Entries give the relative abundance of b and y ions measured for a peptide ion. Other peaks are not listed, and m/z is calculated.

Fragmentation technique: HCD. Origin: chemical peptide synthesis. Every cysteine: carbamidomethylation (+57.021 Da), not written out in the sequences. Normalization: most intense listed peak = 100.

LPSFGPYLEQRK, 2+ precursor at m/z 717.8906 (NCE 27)
productMz=147.1128 y=1 id=y_1+, productMz=211.1441 y=9 id=b_2+, productMz=298.1761 y=8 id=b_3+, productMz=303.2139 y=2 id=y_2+, productMz=431.2725 y=9 id=y_3+
productMz=445.2445 y=5 id=b_4+, productMz=467.2613 y=5 id=y_7++, productMz=495.7720 y=8 id=y_8++, productMz=502.2660 y=5 id=b_5+, productMz=560.3151 y=6 id=y_4+
productMz=569.3062 y=12 id=y_9++, productMz=612.8222 y=20 id=y_10++, productMz=644.8379 y=4 id=b_11++, productMz=661.3486 y=100 id=y_11++, productMz=673.3992 y=4 id=y_5+
productMz=762.3821 y=1 id=b_7+, productMz=836.4625 y=2 id=y_6+, productMz=875.4662 y=1 id=b_8+, productMz=933.5153 y=24 id=y_7+, productMz=990.5367 y=30 id=y_8+
productMz=1004.5088 y=2 id=b_9+, productMz=1132.5674 y=1 id=b_10+, productMz=1137.6051 y=9 id=y_9+, productMz=1224.6372 y=21 id=y_10+, productMz=1288.6685 y=1 id=b_11+
productMz=1321.6899 y=3 id=y_11+

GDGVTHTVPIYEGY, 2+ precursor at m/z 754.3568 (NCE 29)
productMz=173.0557 y=1 id=b_2+, productMz=182.0812 y=82 id=y_1+, productMz=230.0771 y=2 id=b_3+, productMz=239.1026 y=70 id=y_2+, productMz=329.1456 y=2 id=b_4+
productMz=368.1452 y=15 id=y_3+, productMz=384.1878 y=2 id=b_8++, productMz=430.1932 y=1 id=b_5+, productMz=432.7141 y=17 id=b_9++, productMz=489.2562 y=6 id=b_10++
productMz=531.2086 y=21 id=y_4+, productMz=567.2521 y=11 id=b_6+, productMz=570.7878 y=10 id=b_11++, productMz=635.3091 y=5 id=b_12++, productMz=644.2926 y=1 id=y_5+
productMz=663.8199 y=3 id=b_13++, productMz=668.2998 y=29 id=b_7+, productMz=741.3454 y=35 id=y_6+, productMz=767.3682 y=100 id=b_8+, productMz=840.4138 y=1 id=y_7+
productMz=864.4210 y=8 id=b_9+, productMz=941.4615 y=2 id=y_8+, productMz=977.5051 y=76 id=b_10+, productMz=1078.5204 y=1 id=y_9+, productMz=1140.5684 y=32 id=b_11+
productMz=1179.5681 y=2 id=y_10+, productMz=1269.6110 y=20 id=b_12+, productMz=1326.6324 y=9 id=b_13+

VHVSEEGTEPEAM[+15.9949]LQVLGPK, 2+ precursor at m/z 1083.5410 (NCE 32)
productMz=237.1346 y=100 id=b_2+, productMz=244.1656 y=14 id=y_2+, productMz=301.1870 y=24 id=y_3+, productMz=336.2030 y=63 id=b_3+, productMz=414.2711 y=16 id=y_4+
productMz=423.2350 y=15 id=b_4+, productMz=552.2776 y=15 id=b_5+, productMz=681.3203 y=22 id=b_6+, productMz=754.4822 y=11 id=y_7+, productMz=968.4319 y=20 id=b_9+
productMz=1034.0068 y=13 id=y_19++, productMz=1198.6500 y=38 id=y_11+, productMz=1327.6926 y=16 id=y_12+, productMz=1830.8790 y=14 id=y_17+

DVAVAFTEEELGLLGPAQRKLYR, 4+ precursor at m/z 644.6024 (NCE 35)
productMz=175.1190 y=14 id=y_1+, productMz=215.1026 y=68 id=b_2+, productMz=286.1397 y=61 id=b_3+, productMz=338.1823 y=1 id=y_2+, productMz=363.5490 y=1 id=y_9+++
productMz=385.2082 y=12 id=b_4+, productMz=451.2664 y=1 id=y_3+, productMz=456.2453 y=6 id=b_5+, productMz=516.3091 y=12 id=y_8++, productMz=544.8198 y=69 id=y_9++
productMz=579.3613 y=2 id=y_4+, productMz=601.3618 y=45 id=y_10++, productMz=603.3137 y=3 id=b_6+, productMz=624.6828 y=1 id=y_16+++, productMz=657.9039 y=18 id=y_11++
productMz=686.4146 y=100 id=y_12++, productMz=704.3614 y=2 id=b_7+, productMz=707.3881 y=2 id=y_18+++, productMz=731.0672 y=1 id=y_19+++, productMz=742.9567 y=34 id=y_13++
productMz=807.4779 y=24 id=y_14++, productMz=871.9992 y=28 id=y_15++, productMz=936.5205 y=21 id=y_16++, productMz=987.0444 y=35 id=y_17++, productMz=1060.5786 y=11 id=y_18++
productMz=1096.0972 y=11 id=y_19++

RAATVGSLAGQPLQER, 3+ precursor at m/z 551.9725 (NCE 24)
productMz=175.1190 y=2 id=y_1+, productMz=228.1455 y=1 id=b_2+, productMz=250.1530 y=1 id=b_5++, productMz=273.1557 y=1 id=y_4++, productMz=278.6637 y=1 id=b_6++
productMz=299.1826 y=2 id=b_3+, productMz=304.1616 y=5 id=y_2+, productMz=321.6821 y=47 id=y_5++, productMz=322.1797 y=20 id=b_7++, productMz=378.7218 y=34 id=b_8++
productMz=385.7114 y=3 id=y_6++, productMz=400.2303 y=3 id=b_4+, productMz=414.2403 y=45 id=b_9++, productMz=432.2201 y=6 id=y_3+, productMz=442.7511 y=14 id=b_10++
productMz=449.7407 y=5 id=y_8++, productMz=499.2987 y=5 id=b_5+, productMz=506.2827 y=2 id=y_9++, productMz=506.7803 y=5 id=b_11++, productMz=545.3042 y=4 id=y_4+
productMz=549.7988 y=1 id=y_10++, productMz=555.3067 y=1 id=b_12++, productMz=556.3202 y=5 id=b_6+, productMz=578.3094 y=1 id=y_11++, productMz=611.8488 y=1 id=b_13++
productMz=642.3569 y=100 id=y_5+, productMz=643.3522 y=54 id=b_7+, productMz=675.8781 y=1 id=b_14++, productMz=740.3994 y=1 id=b_15++, productMz=756.4363 y=30 id=b_8+
productMz=770.4155 y=8 id=y_6+, productMz=827.4370 y=40 id=y_7+, productMz=884.4948 y=5 id=b_10+, productMz=898.4741 y=12 id=y_8+, productMz=1011.5582 y=1 id=y_9+
productMz=1012.5534 y=9 id=b_11+

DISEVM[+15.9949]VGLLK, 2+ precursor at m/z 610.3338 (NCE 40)
productMz=147.1128 y=57 id=y_1+, productMz=229.1183 y=91 id=b_2+, productMz=260.1969 y=52 id=y_2+, productMz=316.1503 y=54 id=b_3+, productMz=373.2809 y=23 id=y_3+
productMz=388.2409 y=6 id=y_7++, productMz=430.3024 y=100 id=y_4+, productMz=529.3708 y=61 id=y_5+, productMz=676.4062 y=54 id=y_6+, productMz=775.4746 y=44 id=y_7+
productMz=904.5172 y=12 id=y_8+, productMz=991.5493 y=52 id=y_9+

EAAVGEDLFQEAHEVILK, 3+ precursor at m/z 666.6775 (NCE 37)
productMz=147.1128 y=70 id=y_1+, productMz=187.1441 y=3 id=y_3++, productMz=201.0870 y=100 id=b_2+, productMz=260.1969 y=81 id=y_2+, productMz=272.1241 y=70 id=b_3+
productMz=373.2809 y=24 id=y_3+, productMz=472.3493 y=27 id=y_4+, productMz=533.7982 y=6 id=y_9++, productMz=601.3920 y=22 id=y_5+, productMz=607.3324 y=27 id=y_10++
productMz=663.8745 y=10 id=y_11++, productMz=721.3879 y=12 id=y_12++, productMz=738.4509 y=38 id=y_6+, productMz=809.4880 y=37 id=y_7+, productMz=813.3757 y=7 id=b_15++
productMz=814.4199 y=28 id=y_14++, productMz=938.5306 y=49 id=y_8+, productMz=1066.5891 y=39 id=y_9+, productMz=1213.6576 y=43 id=y_10+, productMz=1326.7416 y=6 id=y_11+

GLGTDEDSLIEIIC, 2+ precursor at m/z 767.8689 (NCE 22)
productMz=179.0485 y=100 id=y_1+, productMz=292.1326 y=74 id=y_2+, productMz=405.2166 y=9 id=y_3+, productMz=534.2592 y=19 id=y_4+, productMz=647.3433 y=10 id=y_5+
productMz=888.3945 y=11 id=b_9+, productMz=1001.4786 y=19 id=b_10+, productMz=1130.5211 y=35 id=b_11+, productMz=1243.6052 y=57 id=b_12+, productMz=1356.6893 y=38 id=b_13+

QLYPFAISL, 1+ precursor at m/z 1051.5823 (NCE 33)
productMz=132.1019 y=1 id=y_1+, productMz=219.1339 y=29 id=y_2+, productMz=242.1499 y=95 id=b_2+, productMz=403.2551 y=4 id=y_4+, productMz=405.2133 y=100 id=b_3+
productMz=502.2660 y=7 id=b_4+, productMz=550.3235 y=1 id=y_5+, productMz=647.3763 y=59 id=y_6+, productMz=649.3344 y=4 id=b_5+, productMz=720.3715 y=25 id=b_6+
productMz=810.4396 y=14 id=y_7+, productMz=833.4556 y=5 id=b_7+, productMz=920.4876 y=2 id=b_8+

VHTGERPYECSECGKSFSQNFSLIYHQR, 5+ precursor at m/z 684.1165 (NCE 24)
productMz=175.1190 y=7 id=y_1+, productMz=220.6219 y=8 id=y_3++, productMz=237.1346 y=100 id=b_2+, productMz=302.1535 y=12 id=y_4++, productMz=303.1775 y=16 id=y_2+
productMz=338.1823 y=13 id=b_3+, productMz=340.6774 y=6 id=b_6++, productMz=358.6956 y=20 id=y_5++, productMz=415.2376 y=11 id=y_6++, productMz=440.2365 y=33 id=y_3+
productMz=458.7536 y=11 id=y_7++, productMz=532.2878 y=9 id=y_8++, productMz=542.9390 y=4 id=y_13+++, productMz=589.3093 y=6 id=y_9++, productMz=603.2997 y=80 id=y_4+
productMz=657.9880 y=6 id=y_16+++, productMz=696.8546 y=9 id=y_11++, productMz=716.3839 y=55 id=y_5+, productMz=723.3093 y=11 id=b_12++, productMz=747.3214 y=12 id=b_19+++
productMz=770.3888 y=6 id=y_12++, productMz=785.3357 y=24 id=b_20+++, productMz=803.3246 y=6 id=b_13++, productMz=813.9048 y=19 id=y_13++, productMz=829.4679 y=23 id=y_6+
productMz=834.3585 y=17 id=b_21+++, productMz=863.3691 y=22 id=b_22+++, productMz=895.8829 y=6 id=b_15++, productMz=916.4999 y=28 id=y_7+, productMz=940.4636 y=6 id=b_8+

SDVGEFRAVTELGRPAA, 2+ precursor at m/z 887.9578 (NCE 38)
productMz=161.0921 y=2 id=y_2+, productMz=203.0663 y=12 id=b_2+, productMz=258.1448 y=40 id=y_3+, productMz=302.1347 y=6 id=b_3+, productMz=359.1561 y=6 id=b_4+
productMz=414.2459 y=2 id=y_4+, productMz=457.2587 y=1 id=y_9++, productMz=471.2674 y=8 id=y_5+, productMz=481.2405 y=1 id=b_9++, productMz=488.1987 y=5 id=b_5+
productMz=570.8278 y=3 id=y_11++, productMz=584.3515 y=21 id=y_6+, productMz=596.2856 y=1 id=b_11++, productMz=635.2672 y=1 id=b_6+, productMz=644.3621 y=39 id=y_12++
productMz=708.8834 y=1 id=y_13++, productMz=713.3940 y=6 id=y_7+, productMz=737.3940 y=4 id=y_14++, productMz=759.3890 y=22 id=b_14++, productMz=786.9283 y=100 id=y_15++
productMz=791.3682 y=6 id=b_7+, productMz=807.9153 y=1 id=b_15++, productMz=814.4418 y=18 id=y_8+, productMz=843.4339 y=3 id=b_16++, productMz=844.4418 y=1 id=y_16++
productMz=862.4053 y=3 id=b_8+, productMz=913.5101 y=13 id=y_9+, productMz=961.4738 y=5 id=b_9+, productMz=984.5472 y=22 id=y_10+, productMz=1062.5215 y=2 id=b_10+
productMz=1191.5641 y=13 id=b_11+, productMz=1304.6481 y=2 id=b_12+, productMz=1361.6696 y=5 id=b_13+

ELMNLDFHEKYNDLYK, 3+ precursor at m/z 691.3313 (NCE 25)
productMz=147.1128 y=3 id=y_1+, productMz=243.1339 y=18 id=b_2+, productMz=310.1761 y=2 id=y_2+, productMz=374.1744 y=3 id=b_3+, productMz=423.2602 y=4 id=y_3+
productMz=472.2478 y=1 id=y_7++, productMz=536.7691 y=2 id=y_8++, productMz=605.2986 y=11 id=y_9++, productMz=652.3301 y=3 id=y_5+, productMz=678.8328 y=19 id=y_10++
productMz=736.3463 y=43 id=y_11++, productMz=792.8883 y=33 id=y_12++, productMz=815.3934 y=5 id=y_6+, productMz=825.3669 y=1 id=b_13++, productMz=849.9097 y=73 id=y_13++
productMz=915.4300 y=100 id=y_14++, productMz=943.4883 y=1 id=y_7+, productMz=971.9720 y=4 id=y_15++, productMz=1072.5310 y=1 id=y_8+

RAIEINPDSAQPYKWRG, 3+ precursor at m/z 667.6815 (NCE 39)
productMz=232.1404 y=7 id=y_2+, productMz=341.2296 y=7 id=b_3+, productMz=403.7190 y=9 id=y_6++, productMz=418.2197 y=19 id=y_3+, productMz=470.2722 y=49 id=b_4+
productMz=546.3147 y=18 id=y_4+, productMz=583.3562 y=30 id=b_5+, productMz=697.3992 y=82 id=b_6+, productMz=709.3780 y=20 id=y_5+, productMz=806.4308 y=100 id=y_6+
productMz=909.4789 y=19 id=b_8+, productMz=934.4894 y=10 id=y_7+, productMz=996.5109 y=11 id=b_9+, productMz=1067.5480 y=7 id=b_10+, productMz=1092.5585 y=11 id=y_9+

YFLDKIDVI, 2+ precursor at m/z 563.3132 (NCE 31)
productMz=132.1019 y=86 id=y_1+, productMz=231.1703 y=14 id=y_2+, productMz=311.1390 y=79 id=b_2+, productMz=448.2316 y=10 id=b_7++, productMz=587.3763 y=14 id=y_5+
productMz=702.4033 y=43 id=y_6+, productMz=815.4873 y=100 id=y_7+, productMz=895.4560 y=72 id=b_7+, productMz=962.5557 y=15 id=y_8+, productMz=994.5244 y=31 id=b_8+